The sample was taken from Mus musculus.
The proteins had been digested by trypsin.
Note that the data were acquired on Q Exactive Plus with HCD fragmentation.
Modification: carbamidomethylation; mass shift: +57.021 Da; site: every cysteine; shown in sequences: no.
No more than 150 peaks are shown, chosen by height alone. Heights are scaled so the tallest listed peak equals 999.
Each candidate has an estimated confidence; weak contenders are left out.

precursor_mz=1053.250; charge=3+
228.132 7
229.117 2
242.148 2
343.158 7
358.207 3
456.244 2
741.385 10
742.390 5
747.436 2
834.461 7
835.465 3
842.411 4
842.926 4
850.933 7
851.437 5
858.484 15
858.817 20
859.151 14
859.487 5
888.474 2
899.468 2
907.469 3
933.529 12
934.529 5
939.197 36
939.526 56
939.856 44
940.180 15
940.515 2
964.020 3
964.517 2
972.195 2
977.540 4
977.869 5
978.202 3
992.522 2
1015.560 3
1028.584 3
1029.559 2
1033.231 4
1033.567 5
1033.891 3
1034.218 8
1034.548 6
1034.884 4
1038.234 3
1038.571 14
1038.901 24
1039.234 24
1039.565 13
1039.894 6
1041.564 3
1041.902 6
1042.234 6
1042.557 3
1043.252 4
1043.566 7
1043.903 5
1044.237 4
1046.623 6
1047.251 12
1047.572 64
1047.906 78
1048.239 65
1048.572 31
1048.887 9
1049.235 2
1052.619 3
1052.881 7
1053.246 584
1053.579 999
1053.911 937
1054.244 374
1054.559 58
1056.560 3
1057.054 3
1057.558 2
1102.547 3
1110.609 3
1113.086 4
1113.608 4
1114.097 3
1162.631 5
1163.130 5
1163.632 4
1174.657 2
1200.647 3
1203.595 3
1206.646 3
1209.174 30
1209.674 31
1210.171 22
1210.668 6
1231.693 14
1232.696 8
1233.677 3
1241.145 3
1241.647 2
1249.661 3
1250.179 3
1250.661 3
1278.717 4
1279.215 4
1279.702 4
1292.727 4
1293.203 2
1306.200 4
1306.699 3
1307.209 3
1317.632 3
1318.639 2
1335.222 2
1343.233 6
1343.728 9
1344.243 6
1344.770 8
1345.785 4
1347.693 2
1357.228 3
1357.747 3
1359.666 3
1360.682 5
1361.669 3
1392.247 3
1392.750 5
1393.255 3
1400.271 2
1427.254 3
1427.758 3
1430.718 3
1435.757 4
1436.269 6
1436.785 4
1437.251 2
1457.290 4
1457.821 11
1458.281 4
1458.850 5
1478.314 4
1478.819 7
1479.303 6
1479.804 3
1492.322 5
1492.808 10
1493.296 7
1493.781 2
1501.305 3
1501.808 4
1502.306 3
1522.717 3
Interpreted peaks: b2 228.132; internal LD 229.117; internal QI 242.148; b3 343.158; y3-NH3 358.207; b4 456.244; b6 741.385; b6 M+1 742.390; y7 747.436; y8 834.461; y8 M+1 835.465; b14-NH3^2 842.411; b14^2 850.933; b14^2 M+1 851.437; b15^2 907.469; y9 933.529; y9 M+1 934.529; y25^3 939.197; y25^3 M+1 939.526; y25^3 M+2 939.856; b16^2 964.020; b16^2 M+1 964.517; b17^2 992.522; y19^2 1028.584; y10 1046.623; precursor-H2O^3 1047.251; precursor-NH3^3 1047.572; precursor-NH3^3 M+1 1047.906; precursor-NH3^3 M+2 1048.239; precursor-NH3^3 M+3 1048.572; precursor^3 1053.246; precursor^3 M+1 1053.579; precursor^3 M+2 1053.911; precursor^3 M+3 1054.244; b18^2 1056.560; b18^2 M+1 1057.054; b18^2 M+2 1057.558; b9 1102.547; b19^2 1113.086; b20^2 1162.631; b20^2 M+1 1163.130; b20^2 M+2 1163.632; y11 1174.657; y22-NH3^2 1200.647; b10 1203.595; y22^2 1209.174; y22^2 M+1 1209.674; y22^2 M+2 1210.171; y22^2 M+3 1210.668; y12 1231.693; y12 M+1 1232.696; b22-NH3^2 1241.145; b22-NH3^2 M+1 1241.647; b22^2 1249.661; y23-NH3^2 1278.717; y23-NH3^2 M+1 1279.215; b23^2 1306.200; b23^2 M+1 1306.699; b23^2 M+2 1307.209; b11 1317.632; b11 M+1 1318.639; y24-NH3^2 1343.233; y24-NH3^2 M+1 1343.728; y13 1344.770; y13 M+1 1345.785; b25^2 1392.247; b25^2 M+1 1392.750; b25^2 M+2 1393.255; b12 1430.718; b26^2 1435.757; b26^2 M+1 1436.269; y26-NH3^2 1457.290; b27^2 1492.322
Candidate peptides:
* NLDIERPTYTNLNRLIGQIVSSITASLR	0.99
PTMs: none
Chemical formula: C137H233N41O44
Bond coverage: 21 of 27
Observed mass: 3156.728 Da
Order not fixed by the main ion series: N1-L2, E5-R6, P7-Y9, N13-R14, T24-A25